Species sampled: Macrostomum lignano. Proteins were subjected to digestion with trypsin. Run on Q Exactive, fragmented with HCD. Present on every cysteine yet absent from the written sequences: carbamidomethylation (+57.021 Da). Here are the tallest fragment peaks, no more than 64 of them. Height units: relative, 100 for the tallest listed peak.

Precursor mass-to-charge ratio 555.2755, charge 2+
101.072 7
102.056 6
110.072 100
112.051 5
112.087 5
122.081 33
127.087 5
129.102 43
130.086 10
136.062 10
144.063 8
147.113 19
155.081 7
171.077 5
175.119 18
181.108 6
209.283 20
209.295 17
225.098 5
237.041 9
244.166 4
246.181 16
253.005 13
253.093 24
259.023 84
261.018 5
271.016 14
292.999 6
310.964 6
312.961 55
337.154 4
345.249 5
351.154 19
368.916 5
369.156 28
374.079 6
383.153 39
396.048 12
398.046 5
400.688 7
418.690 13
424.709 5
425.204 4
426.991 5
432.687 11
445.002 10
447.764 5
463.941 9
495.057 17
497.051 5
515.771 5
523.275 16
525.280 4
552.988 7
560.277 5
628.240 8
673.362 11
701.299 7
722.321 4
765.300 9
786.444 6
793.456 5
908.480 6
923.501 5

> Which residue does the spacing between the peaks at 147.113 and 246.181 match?
The spacing comes out at 99.068. That corresponds to valine (V), residue mass 99.068.

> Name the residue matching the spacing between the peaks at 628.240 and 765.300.
The spacing comes out at 137.060. That corresponds to histidine (H), residue mass 137.059.

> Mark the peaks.
y1 +K = 147.11, y2 +V = 246.18, y3 +V = 345.25, b2 +HD = 253.09, b5 +VM(ox)E = 628.24, b6 +H = 765.30, b6 2+ = 383.15, b7 2+ +V = 432.69, y1-H2O = 129.10, y1-NH3 = 130.09, y7-CH4SO = 793.46, y8-CH4SO = 908.48, b6-CH4SO = 701.30, a2 = 225.10, parent-CH4SO 2+ = 523.28, immonium E = 102.06, immonium H = 110.07

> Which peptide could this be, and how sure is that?
- HDVM(ox)EHVVK (confidence 0.99)

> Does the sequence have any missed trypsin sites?
Zero.